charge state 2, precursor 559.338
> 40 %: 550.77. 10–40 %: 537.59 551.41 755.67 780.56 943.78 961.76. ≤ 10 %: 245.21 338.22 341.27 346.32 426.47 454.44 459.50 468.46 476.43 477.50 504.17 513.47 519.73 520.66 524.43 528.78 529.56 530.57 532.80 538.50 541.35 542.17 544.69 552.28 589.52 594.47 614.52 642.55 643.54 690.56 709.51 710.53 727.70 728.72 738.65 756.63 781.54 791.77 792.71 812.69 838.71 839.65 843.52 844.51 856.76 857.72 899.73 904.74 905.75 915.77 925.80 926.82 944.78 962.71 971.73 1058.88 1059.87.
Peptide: RGLTTILTSR (likely); RGITTILTSR (long shot)
I/L variants: identical fragment masses.
Assigned peaks, taking the likeliest candidate: 245.21 -> y_2-NH3, 346.32 -> y_3-NH3, 476.43 -> y_4, 550.77 -> precursor-H2O(2+), 589.52 -> y_5, 614.52 -> a_6, 642.55 -> b_6, 643.54 -> b_6 isotope, 690.56 -> y_6, 727.70 -> a_7, 738.65 -> b_7-NH3, 755.67 -> b_7, 756.63 -> b_7 isotope, 791.77 -> y_7, 792.71 -> y_7 isotope, 838.71 -> b_8-H2O, 856.76 -> b_8, 857.72 -> b_8 isotope, 904.74 -> y_8, 905.75 -> y_8 isotope, 915.77 -> a_9, 926.82 -> b_9-NH3, 943.78 -> b_9, 961.76 -> y_9, 962.71 -> y_9 isotope

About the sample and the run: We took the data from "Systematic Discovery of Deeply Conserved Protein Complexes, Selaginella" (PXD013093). This sample is of Selaginella moellendorffii origin. The sample: run type: fraction series; material: green tissue; extract: native protein extract, size exclusion chromatography; fraction: SEC fraction 26. Digested with trypsin. Spectrometer: Orbitrap Fusion Lumos. Fragment m/z values are accurate only to about 0.5.